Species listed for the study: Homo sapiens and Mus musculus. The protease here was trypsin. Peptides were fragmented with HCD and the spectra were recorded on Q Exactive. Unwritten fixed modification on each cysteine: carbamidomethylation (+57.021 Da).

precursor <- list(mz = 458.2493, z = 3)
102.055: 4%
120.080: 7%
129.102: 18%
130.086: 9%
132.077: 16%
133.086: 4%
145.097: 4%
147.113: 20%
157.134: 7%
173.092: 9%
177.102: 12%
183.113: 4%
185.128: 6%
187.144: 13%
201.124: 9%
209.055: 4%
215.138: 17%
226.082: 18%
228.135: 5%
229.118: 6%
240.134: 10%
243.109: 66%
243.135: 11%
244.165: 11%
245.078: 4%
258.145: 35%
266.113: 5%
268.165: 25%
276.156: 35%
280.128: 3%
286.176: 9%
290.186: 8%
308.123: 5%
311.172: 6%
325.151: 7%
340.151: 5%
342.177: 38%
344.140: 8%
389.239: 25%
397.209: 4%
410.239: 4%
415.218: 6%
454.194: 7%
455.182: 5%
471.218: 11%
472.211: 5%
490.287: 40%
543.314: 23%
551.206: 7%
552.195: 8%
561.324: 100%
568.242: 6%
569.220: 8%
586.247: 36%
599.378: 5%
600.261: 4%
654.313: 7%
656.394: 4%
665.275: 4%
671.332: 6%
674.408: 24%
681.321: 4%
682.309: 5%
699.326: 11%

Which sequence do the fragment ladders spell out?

The precursor is at m/z 458.2493, its charge is 3+, and its neutral mass is 1371.726 Da.

Start at 19.018 (water plus a proton) and follow the y series from the C-terminus:
y1 147.113: +128.095 = K
y2 276.156: +129.043 = E
y3 389.239: +113.083 = L/I
y4 490.287: +101.048 = T
y5 561.324: +71.037 = A
y6 674.408: +113.084 = L/I
From the final y ion to the full peptide (MH+): 698.33 = a gap that this step does not resolve

b series, reading in from the N-terminus, initial value a proton (1.007):
b2 243.109: +242.102 = a gap that could be N + Q
b3 342.177: +99.068 = V
b4 471.218: +129.041 = E
b5 586.247: +115.029 = D
b6 699.326: +113.079 = L/I

Result: (242.102 Da)VEDLLATLEK, incomplete where a mass is shown. Any L could be I.

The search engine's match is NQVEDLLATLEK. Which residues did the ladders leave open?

242.102 Da is NQ, whose residues add up to 242.102.
The whole peptide comes to 1371.725 Da, against 1371.726 measured.

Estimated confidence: almost certain
Fragment annotation: Imm-E at 102.055 | y1-H2O at 129.102 | y1-NH3 at 130.086 | AT-CO internal at 145.097 | y1 at 147.113 | LA-CO internal at 157.134 | AT internal at 173.092 | LA internal at 185.128 | TL-CO internal at 187.144 | VE-CO internal at 201.124 | TL internal at 215.138 | b2-NH3 at 226.082 | QV internal at 228.135 | VE internal at 229.118 | b2 at 243.109 | LE internal at 243.135 | ED internal at 245.078 | y2-H2O at 258.145 | LAT-H2O internal at 268.165 | y2 at 276.156 | LAT internal at 286.176 | b3-NH3 at 325.151 | b3 at 342.177 | y3 at 389.239 | ATLE internal at 415.218 | b4-NH3 at 454.194 | b4 at 471.218 | y4 at 490.287 | y5-H2O at 543.314 | y5 at 561.324 | b5-H2O at 568.242 | b5-NH3 at 569.220 | b5 at 586.247 | y6-H2O at 656.394 | a6 at 671.332 | y6 at 674.408 | b6-H2O at 681.321 | b6-NH3 at 682.309 | b6 at 699.326